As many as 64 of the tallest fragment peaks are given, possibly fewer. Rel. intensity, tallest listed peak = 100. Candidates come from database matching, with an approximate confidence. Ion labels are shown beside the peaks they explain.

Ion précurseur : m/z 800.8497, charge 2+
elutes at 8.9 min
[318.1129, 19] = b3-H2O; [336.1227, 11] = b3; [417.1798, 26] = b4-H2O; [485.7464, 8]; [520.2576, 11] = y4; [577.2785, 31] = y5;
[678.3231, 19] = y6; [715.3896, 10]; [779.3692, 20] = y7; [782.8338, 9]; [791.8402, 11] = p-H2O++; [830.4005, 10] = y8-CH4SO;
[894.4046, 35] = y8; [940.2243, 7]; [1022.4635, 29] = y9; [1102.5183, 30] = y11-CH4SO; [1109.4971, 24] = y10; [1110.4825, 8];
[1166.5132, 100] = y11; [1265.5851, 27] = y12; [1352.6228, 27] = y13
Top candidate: M(+15.99)TSVGSQDTTGPM(+15.99)TR
Estimated probability: 0.99
Calculated monoisotopic mass: 1599.6869 Da
Share of listed intensity explained: 91%
Bond coverage: 10 of 14
Observed mass: 1599.685 Da

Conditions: The proteins underwent trypsin digestion. Spectra were acquired by HCD fragmentation; the instrument was Orbitrap Exploris 480.